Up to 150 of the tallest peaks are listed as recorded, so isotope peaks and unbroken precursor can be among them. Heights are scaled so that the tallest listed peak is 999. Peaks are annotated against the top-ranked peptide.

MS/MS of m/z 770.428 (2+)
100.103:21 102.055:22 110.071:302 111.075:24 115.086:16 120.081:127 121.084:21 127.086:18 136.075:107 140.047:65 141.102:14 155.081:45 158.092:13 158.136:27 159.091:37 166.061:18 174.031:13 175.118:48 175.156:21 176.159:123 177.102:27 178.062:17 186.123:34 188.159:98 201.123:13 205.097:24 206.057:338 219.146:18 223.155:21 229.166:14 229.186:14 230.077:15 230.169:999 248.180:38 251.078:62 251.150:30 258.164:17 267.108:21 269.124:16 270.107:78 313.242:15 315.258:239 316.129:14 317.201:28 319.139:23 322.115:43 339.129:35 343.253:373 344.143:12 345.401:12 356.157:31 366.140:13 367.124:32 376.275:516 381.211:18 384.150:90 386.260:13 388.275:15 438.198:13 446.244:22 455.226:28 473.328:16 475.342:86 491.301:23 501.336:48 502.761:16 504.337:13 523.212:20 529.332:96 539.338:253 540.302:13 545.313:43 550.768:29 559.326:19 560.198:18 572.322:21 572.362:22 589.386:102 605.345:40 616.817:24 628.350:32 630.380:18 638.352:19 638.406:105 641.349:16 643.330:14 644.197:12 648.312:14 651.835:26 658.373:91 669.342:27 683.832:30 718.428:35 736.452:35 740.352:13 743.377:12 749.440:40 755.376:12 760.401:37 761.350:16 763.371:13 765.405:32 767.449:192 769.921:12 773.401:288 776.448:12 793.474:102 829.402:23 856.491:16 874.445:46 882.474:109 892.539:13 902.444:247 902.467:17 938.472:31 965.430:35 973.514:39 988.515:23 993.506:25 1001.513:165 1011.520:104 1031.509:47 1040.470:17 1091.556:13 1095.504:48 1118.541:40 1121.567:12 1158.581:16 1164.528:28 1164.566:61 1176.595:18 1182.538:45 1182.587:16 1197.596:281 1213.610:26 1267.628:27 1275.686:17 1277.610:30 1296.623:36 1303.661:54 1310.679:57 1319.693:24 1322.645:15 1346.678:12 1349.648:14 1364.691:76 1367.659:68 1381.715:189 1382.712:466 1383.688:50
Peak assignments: 376.275 is y1 +K(tmt) | 539.338 is y2 +Y | 638.406 is y3 +V | 767.449 is y4 +E | 882.474 is y5 +D | 1011.520 is y6 +E | 1197.596 is y7 +W | 343.253 is b1 +(tmt)-L | 529.332 is b2 +W | 658.373 is b3 +E | 773.401 is b4 +D | 902.444 is b5 +E | 1001.513 is b6 +V | 1164.566 is b7 +Y | 749.440 is y4-H2O | 993.506 is y6-H2O | 315.258 is a1 | 501.336 is a2 | 630.380 is a3 | 874.445 is a5 | 973.514 is a6 | 344.143 is internal DEV | 560.198 is internal WEDE | 102.055 is immonium E | 136.075 is immonium Y | 159.091 is immonium W | 230.169 is intact tag
Ranking:
  (tmt)-LWEDEVYK(tmt) (99%)
Modified residues: a TMT 6/10/11-plex tag on the N-terminus and a TMT 6/10/11-plex tag on K8
Molecular formula: C67[13C]8H112N12[15N]2O20
Share of listed intensity explained: 48%
Bond coverage: 7 of 7
From protein: Vacuolar protein sorting-associated protein 41 homolog (NEMVEDRAFT_v1g184544, A7S1I7)

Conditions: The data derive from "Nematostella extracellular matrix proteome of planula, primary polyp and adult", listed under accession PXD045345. Origin (species): Nematostella vectensis. Proteins were digested with trypsin. Run on Q Exactive.